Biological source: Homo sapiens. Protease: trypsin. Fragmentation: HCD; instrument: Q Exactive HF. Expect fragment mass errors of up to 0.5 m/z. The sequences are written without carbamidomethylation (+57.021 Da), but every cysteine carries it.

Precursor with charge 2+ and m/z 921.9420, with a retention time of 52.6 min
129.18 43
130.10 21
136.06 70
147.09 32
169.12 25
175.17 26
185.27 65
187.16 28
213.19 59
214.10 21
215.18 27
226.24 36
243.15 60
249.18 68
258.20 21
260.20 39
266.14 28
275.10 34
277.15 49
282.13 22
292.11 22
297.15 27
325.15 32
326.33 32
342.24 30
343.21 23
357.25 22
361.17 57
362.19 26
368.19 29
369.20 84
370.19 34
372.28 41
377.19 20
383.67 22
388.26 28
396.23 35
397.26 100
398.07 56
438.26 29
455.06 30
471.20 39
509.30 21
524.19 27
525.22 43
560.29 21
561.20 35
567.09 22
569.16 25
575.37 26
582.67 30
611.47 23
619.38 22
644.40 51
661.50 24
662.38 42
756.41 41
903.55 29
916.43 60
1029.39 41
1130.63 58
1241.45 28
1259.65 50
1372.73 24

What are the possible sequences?
VLEELETLCHQNMAR [0.99]

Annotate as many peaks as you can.
175.17  y1
377.19  y3
619.38  y5
756.41  y6
916.43  y7
1029.39  y8
1130.63  y9
1259.65  y10
1372.73  y11
213.19  b2
342.24  b3
471.20  b4
185.27  a2

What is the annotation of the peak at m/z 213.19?
The ion b2 gives the peak at m/z 213.19; it corresponds to the first 2 residues (VL), charge 1+.

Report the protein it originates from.
E3 ubiquitin-protein ligase Jade-2 (JADE2, Q9NQC1), residues 170 to 184.